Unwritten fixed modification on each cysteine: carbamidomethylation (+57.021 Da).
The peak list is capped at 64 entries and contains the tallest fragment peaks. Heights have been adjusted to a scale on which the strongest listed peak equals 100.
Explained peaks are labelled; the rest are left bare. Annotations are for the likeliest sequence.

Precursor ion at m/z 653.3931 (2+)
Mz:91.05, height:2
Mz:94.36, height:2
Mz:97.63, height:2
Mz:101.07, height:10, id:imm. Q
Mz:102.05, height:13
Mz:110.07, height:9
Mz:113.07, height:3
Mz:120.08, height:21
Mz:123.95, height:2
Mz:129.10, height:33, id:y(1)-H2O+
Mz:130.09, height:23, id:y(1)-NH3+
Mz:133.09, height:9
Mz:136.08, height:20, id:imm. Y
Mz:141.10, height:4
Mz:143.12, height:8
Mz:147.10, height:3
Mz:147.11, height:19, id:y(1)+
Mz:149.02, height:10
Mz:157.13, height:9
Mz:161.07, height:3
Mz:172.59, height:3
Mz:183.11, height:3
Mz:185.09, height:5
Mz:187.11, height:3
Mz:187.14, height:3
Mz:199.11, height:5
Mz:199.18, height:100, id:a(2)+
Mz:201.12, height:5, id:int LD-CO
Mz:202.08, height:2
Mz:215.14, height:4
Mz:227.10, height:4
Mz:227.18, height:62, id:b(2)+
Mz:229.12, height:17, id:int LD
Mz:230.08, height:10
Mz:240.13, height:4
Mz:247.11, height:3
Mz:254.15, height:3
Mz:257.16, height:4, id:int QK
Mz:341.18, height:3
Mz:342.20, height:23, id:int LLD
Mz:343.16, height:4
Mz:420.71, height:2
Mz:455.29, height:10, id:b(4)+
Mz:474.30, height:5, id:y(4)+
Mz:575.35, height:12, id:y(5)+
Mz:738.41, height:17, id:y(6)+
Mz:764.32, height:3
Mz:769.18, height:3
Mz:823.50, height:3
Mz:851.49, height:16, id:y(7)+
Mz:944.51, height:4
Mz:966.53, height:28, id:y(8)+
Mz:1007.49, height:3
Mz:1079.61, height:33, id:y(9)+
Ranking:
1. LLLDLYTAQKK (confidence 0.99)
Elemental formula: C61H104N14O17; Calculated mass: 1304.7704 Da; Cleavages seen: 7 of 10; Order taken from the database: A8-K10

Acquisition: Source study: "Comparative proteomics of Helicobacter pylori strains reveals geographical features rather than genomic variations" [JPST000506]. Sample conditions: organism: Helicobacter pylori. Digest: trypsin.